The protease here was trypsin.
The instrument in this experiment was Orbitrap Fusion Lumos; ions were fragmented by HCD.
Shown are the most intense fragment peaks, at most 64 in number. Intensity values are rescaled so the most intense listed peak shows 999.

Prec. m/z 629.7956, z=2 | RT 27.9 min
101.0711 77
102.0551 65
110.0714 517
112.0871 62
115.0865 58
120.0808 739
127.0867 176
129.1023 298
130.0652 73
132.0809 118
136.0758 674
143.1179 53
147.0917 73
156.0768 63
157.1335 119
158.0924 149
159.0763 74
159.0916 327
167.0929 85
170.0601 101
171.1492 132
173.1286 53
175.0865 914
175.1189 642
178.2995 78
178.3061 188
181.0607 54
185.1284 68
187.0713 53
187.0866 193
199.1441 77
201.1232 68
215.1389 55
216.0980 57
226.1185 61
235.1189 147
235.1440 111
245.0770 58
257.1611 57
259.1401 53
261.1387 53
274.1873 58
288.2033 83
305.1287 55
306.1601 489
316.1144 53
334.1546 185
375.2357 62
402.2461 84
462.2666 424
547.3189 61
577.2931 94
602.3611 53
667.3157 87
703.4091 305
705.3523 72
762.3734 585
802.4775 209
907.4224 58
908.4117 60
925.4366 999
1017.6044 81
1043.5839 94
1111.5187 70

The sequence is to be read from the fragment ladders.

The precursor ion (m/z 629.7956, charge 2+) has a neutral mass of 1257.577 Da.

y ions read from the C-terminal end; the starting point is water plus a proton (19.018):
y1 175.1189: +156.1011 = R
y2 274.1873: +99.0684 = V
y3 375.2357: +101.0484 = T
y4 462.2666: +87.0309 = S
y5 577.2931: +115.0265 = D
y6 705.3523: +128.0592 = Q
y7 762.3734: +57.0211 = G
y8 925.4366: +163.0632 = Y
y9 1111.5187: +186.0821 = W
From the final y ion to the whole peptide (MH+): 147.07 = F

Peptide match FWYGQDSTVR; calc. mass 1257.578 Da.

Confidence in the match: high, 99%
Labelled peaks: 101.0711 -> Q immonium, 112.0871 -> R-NH3 immonium, 120.0808 -> F immonium, 136.0758 -> Y immonium, 158.0924 -> y1-NH3, 159.0916 -> W immonium, 173.1286 -> int(TV-CO), 175.1189 -> y1, 201.1232 -> int(TV), 257.1611 -> y2-NH3, 274.1873 -> y2, 306.1601 -> a2, 334.1546 -> b2, 375.2357 -> y3, 462.2666 -> y4, 577.2931 -> y5, 705.3523 -> y6, 762.3734 -> y7, 907.4224 -> y8-H2O, 908.4117 -> y8-NH3, 925.4366 -> y8, 1111.5187 -> y9